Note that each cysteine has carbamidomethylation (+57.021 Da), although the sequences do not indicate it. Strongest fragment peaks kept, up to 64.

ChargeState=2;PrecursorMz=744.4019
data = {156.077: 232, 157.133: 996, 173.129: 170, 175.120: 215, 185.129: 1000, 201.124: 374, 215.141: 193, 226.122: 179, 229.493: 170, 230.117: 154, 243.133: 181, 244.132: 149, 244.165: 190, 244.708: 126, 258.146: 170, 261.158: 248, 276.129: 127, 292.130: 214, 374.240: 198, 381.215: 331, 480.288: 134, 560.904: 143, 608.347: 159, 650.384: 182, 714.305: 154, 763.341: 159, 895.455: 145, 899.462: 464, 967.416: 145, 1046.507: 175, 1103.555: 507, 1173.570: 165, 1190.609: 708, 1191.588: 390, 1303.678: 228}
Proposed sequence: ALLSGFYQQVAYK
Certainty: very high
Modifications: none | Theoretical neutral mass: 1486.7820 Da | Error: +4.9 ppm | Bond coverage: 6 of 12 | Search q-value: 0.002 | Precursor neutral mass: 1486.789 Da | Residues the ladder does not order: A1-L2, L3-S4, G5-F6, Y7-Q8, A11-K13
Identified fragments: 381.215 (y3); 480.288 (y4); 608.347 (y5); 899.462 (y7); 1103.555 (y9); 1303.678 (y11); 185.129 (b2); 1173.570 (y10-17); 157.133 (a2); 173.129 (internal LS-28); 201.124 (internal LS); 258.146 (internal LSG); 292.130 (internal YQ)

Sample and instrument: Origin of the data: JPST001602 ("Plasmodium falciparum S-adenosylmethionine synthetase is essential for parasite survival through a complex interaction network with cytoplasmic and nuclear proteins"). Recorded for this sample: organism: Plasmodium falciparum; strain: NF54; extract: streptavidin pull-down of biotinylated proteins; method: nanoLC-MS/MS Orbitrap Exploris 480 DDA positive mode. Digest: trypsin. Fragmentation | HCD.